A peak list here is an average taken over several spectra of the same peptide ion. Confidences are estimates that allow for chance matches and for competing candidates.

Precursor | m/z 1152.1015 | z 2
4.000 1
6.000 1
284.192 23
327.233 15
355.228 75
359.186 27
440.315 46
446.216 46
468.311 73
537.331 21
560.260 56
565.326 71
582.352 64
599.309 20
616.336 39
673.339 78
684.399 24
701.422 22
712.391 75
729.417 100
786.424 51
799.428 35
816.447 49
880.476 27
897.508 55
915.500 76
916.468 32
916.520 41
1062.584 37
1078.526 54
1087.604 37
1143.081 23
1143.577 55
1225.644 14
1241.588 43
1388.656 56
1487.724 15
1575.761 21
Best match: LGLALNFSVFYYEILNSPDK
Match probability: 99%
Modified residues: none
Chemical formula: C110H163N23O31
Monoisotopic mass: 2302.1885 Da
Assigned peaks: 729.417 is b7; 673.339 is y6; 355.228 is b4; 712.391 is b7-NH3; 468.311 is b5; 565.326 is b6-NH3; 582.352 is b6; 560.260 is y5; 1388.656 is y11; 1143.577 is parent-NH3^2; 897.508 is b9-H2O; 1078.526 is y9; 786.424 is y7; 816.447 is b8; 440.315 is a5; 446.216 is y4; 1241.588 is y10; 1062.584 is b10; 799.428 is b8-NH3; 359.186 is y3; 284.192 is b3; 1143.081 is parent-H2O^2; 701.422 is a7; 1487.724 is y12; 327.233 is a4; 1225.644 is b11

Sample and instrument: The sample originates from Zea mays. These are CID spectra.